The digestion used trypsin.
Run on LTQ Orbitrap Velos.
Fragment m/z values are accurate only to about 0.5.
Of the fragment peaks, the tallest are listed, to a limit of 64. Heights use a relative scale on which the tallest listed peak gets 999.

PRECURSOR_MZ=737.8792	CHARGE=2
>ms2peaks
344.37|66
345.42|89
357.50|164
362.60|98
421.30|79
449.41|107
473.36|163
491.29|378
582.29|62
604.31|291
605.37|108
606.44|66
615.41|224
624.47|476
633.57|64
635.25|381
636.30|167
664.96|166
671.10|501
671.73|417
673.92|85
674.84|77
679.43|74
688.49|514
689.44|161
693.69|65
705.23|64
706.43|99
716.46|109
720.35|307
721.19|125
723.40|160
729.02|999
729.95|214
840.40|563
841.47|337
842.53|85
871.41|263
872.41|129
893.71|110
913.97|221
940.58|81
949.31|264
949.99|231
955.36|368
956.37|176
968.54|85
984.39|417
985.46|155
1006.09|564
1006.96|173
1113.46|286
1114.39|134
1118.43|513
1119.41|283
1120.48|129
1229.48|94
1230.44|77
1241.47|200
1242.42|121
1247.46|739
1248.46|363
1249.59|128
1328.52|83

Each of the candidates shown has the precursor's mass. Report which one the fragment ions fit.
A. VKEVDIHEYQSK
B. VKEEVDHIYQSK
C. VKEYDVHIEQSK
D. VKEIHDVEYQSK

Option C. Matched b and y fragment ions: 10 for A, 10 for B, 17 for C and 10 for D.

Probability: 99%
What each peak is:
729.02,precursor-H2O^2+
1247.46,y10
840.40,y7
688.49,y11^2+
1118.43,y9
624.47,y10^2+
984.39,b8
635.25,b5
491.29,y4
955.36,y8
1248.46,y10 M+1
841.47,y7 M+1
604.31,y5
1113.46,b9
1119.41,y9 M+1
871.41,b7
1241.47,b10
956.37,y8 M+1
636.30,b5 M+1
664.96,b11^2+
723.40,y6-H2O
985.46,b8 M+1
1114.39,b9 M+1
872.41,b7 M+1
1242.42,b10 M+1
605.37,y5 M+1
1229.48,y10-H2O
1328.52,b11
679.43,y11-H2O^2+
344.37,y3-H2O